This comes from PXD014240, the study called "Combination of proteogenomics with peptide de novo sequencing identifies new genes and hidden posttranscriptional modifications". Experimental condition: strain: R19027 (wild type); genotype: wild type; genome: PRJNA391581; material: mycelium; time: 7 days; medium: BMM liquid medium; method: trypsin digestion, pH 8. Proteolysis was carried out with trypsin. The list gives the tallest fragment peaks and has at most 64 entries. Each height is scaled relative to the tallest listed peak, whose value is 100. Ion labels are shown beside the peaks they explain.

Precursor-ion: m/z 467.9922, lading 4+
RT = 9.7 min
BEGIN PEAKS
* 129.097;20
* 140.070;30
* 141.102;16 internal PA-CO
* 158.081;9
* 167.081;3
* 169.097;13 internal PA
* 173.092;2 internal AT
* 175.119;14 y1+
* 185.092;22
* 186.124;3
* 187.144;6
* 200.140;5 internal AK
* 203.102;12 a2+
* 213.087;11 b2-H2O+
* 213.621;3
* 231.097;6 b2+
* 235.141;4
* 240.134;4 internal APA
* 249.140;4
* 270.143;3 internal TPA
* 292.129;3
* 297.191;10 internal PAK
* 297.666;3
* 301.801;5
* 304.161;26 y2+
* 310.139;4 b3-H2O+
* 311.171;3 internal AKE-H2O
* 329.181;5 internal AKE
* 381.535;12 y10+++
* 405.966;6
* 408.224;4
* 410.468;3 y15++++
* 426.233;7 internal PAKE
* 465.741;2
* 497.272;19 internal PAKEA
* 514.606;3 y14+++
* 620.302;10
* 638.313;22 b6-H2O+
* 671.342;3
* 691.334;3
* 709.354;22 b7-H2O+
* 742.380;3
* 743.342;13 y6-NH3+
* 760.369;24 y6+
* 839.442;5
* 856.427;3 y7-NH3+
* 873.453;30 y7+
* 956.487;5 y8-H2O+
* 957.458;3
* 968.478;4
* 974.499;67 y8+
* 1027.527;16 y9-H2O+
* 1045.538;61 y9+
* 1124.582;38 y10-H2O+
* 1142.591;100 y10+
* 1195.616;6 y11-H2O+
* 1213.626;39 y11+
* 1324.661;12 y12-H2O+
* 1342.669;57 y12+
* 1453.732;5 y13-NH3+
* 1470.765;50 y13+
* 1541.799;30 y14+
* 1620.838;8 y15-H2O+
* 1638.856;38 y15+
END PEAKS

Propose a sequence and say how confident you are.
ETPAKEAPATLGNREER, 0.99